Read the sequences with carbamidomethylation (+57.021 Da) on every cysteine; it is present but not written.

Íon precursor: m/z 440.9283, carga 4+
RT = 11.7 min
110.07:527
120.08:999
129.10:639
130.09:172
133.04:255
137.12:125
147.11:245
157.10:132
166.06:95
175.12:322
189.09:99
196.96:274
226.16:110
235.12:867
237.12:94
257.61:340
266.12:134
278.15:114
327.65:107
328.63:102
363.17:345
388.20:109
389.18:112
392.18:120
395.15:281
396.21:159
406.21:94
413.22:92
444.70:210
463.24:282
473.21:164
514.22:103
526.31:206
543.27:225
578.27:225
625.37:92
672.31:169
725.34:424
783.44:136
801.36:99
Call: PHCFNCGSEEHQMK
Chance of being right: 0.99
Chemical formula: C71H105N23O24S3
Calculated monoisotopic mass: 1759.6865 Da
Precursor error: -1.4 ppm
Matched intensity: 61%
Taxon: Homo sapiens
Measured neutral mass: 1759.684 Da
Stretches of unproven order: P1-H2, F4-N5
Ion assignments:
110.07:527 <H immonium>
120.08:999 <F immonium>
129.10:639 <y1-H2O>
130.09:172 <y1-NH3>
133.04:255 <C(cam) immonium>
137.12:125 <?>
147.11:245 <y1>
157.10:132 <?>
166.06:95 <?>
175.12:322 <?>
189.09:99 <?>
196.96:274 <?>
226.16:110 <?>
235.12:867 <b2>
237.12:94 <?>
257.61:340 <?>
266.12:134 <internal-HQ>
278.15:114 <y2>
327.65:107 <y5-H2O 2+>
328.63:102 <b5 2+>
363.17:345 <?>
388.20:109 <y3-H2O>
389.18:112 <y3-NH3>
392.18:120 <y6-H2O 2+>
395.15:281 <b3>
396.21:159 <?>
406.21:94 <y3>
413.22:92 <?>
444.70:210 <y7 2+>
463.24:282 <?>
473.21:164 <y8 2+>
514.22:103 <?>
526.31:206 <?>
543.27:225 <y4>
578.27:225 <?>
625.37:92 <?>
672.31:169 <y5>
725.34:424 <?>
783.44:136 <?>
801.36:99 <y6>

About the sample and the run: Species of origin: Homo sapiens. Sample conditions: strain: HEK293; material: cells; extract: total proteome; method: SILAC labelling; fraction: 13. enzyme=trypsin. Precursor fragmentation: HCD.